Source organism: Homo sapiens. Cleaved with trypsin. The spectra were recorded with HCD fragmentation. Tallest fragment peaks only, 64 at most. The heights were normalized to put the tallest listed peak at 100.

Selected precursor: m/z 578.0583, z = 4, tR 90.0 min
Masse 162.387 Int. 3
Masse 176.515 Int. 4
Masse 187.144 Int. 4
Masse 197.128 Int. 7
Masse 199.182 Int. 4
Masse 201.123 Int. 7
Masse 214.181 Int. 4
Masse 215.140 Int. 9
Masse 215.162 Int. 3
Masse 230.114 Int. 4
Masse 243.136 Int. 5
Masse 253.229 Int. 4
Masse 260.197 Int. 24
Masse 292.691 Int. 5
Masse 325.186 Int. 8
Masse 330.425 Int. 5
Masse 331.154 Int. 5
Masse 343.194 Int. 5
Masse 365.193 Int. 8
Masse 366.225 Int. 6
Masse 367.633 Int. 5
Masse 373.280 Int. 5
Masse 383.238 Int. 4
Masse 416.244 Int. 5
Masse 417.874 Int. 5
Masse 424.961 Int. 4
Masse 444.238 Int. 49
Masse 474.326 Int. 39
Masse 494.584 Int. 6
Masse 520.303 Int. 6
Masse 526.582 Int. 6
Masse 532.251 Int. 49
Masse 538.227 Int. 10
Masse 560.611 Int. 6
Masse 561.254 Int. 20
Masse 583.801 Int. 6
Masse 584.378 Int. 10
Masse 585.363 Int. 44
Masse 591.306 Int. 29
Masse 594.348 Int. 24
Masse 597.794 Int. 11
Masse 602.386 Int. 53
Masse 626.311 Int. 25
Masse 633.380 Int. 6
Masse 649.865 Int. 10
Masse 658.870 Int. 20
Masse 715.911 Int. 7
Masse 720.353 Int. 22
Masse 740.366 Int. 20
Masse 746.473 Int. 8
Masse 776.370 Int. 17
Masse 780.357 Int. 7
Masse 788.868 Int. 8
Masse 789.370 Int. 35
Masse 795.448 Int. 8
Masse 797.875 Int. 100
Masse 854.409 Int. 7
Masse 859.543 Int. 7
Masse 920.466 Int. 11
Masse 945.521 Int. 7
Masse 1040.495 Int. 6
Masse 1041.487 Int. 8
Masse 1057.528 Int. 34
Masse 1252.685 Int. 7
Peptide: (+43.01)-RMLFESLHHGLDDIQTLIK
P(correct): 0.99
PTMs: carbamylation on the N-terminus; Formula: C102H165N29O30S; Calculated monoisotopic mass: 2308.1998 Da; Backbone bonds with an ion: 15 of 18; Protein: tRNA (guanine(27)-N(2))-dimethyltransferase (TRMT1L, Q7Z2T5); Protein positions: 543-561; Taxon: Homo sapiens; Measured neutral mass: 2308.204 Da; Order taken from the database: R1-M2, S6-L7, I18-K19
Peak assignments:
797.875: b13++
602.386: y5
444.238: b3
532.251: b13+++
585.363: y5-NH3
474.326: y4
789.370: b6-H2O
1057.528: b8
591.306: b4
626.311: b10++
260.197: y2
720.353: b5
740.366: b12++
597.794: b9++
920.466: b7
584.378: y5-H2O
215.140: internal-TL
788.868: b13-H2O++
325.186: internal-IQT-H2O
945.521: y8
197.128: internal-TL-H2O
854.409: b14++
201.123: internal-SL
1252.685: y11
1040.495: b8-NH3
373.280: y3
417.874: b10+++
343.194: internal-IQT
416.244: a3
331.154: b2
292.691: y5-H2O++
187.144: y3++
230.114: internal-QT